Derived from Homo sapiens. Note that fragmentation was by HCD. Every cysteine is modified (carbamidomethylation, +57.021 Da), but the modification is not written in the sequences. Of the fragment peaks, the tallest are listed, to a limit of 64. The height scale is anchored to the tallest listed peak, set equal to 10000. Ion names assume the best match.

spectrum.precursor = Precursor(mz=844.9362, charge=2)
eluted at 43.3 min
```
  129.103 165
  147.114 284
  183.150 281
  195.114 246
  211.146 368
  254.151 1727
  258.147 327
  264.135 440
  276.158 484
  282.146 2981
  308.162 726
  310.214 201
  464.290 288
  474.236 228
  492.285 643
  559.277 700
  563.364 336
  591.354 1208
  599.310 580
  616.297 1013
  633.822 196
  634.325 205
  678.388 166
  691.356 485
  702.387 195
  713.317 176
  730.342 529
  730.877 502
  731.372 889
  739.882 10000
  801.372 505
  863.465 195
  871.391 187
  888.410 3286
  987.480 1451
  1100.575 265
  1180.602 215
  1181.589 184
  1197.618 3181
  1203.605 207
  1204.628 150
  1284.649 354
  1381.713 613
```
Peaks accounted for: 147.114 (y(1)), 276.158 (y(2)), 559.277 (y(5)), 616.297 (y(6)), 730.342 (y(7)), 801.372 (y(8)), 888.410 (y(9)), 987.480 (y(10)), 1197.618 (y(12)), 599.310 (y(12)^2+), 1381.713 (y(14)), 691.356 (y(14)^2+), 739.882 (y(15)^2+), 308.162 (b(3)), 702.387 (b(7)), 129.103 (y(1)-H2O), 258.147 (y(2)-H2O), 713.317 (y(7)-NH3), 871.391 (y(9)-NH3), 1180.602 (y(12)-NH3), 633.822 (y(13)-H2O^2+), 730.877 (y(15)-H2O^2+), 731.372 (y(15)-NH3^2+), 474.236 (b(5)-H2O), 183.150 (internal PL-CO), 195.114 (internal PP), 211.146 (internal PL), 264.135 (internal PPS-H2O), 282.146 (internal PPS), 310.214 (internal PLV), 492.285 (internal PPSPL), 591.354 (internal PPSPLV), 634.325 (y(13)-H2O^2+ 13C)
Sequence: (pyro)-QVPPSPLVSANGPGEEK
Reliability: almost certain
Close rivals: none
Modifications: cyclisation to pyroglutamate on the N-terminus; Formula: C74H117N19O26; Precursor mass error: +9.5 ppm; Bond coverage: 11 of 16; Protein: Homer protein homolog 3 (HOMER3, Q9NSC5); Taxon: Homo sapiens; Observed mass: 1687.858 Da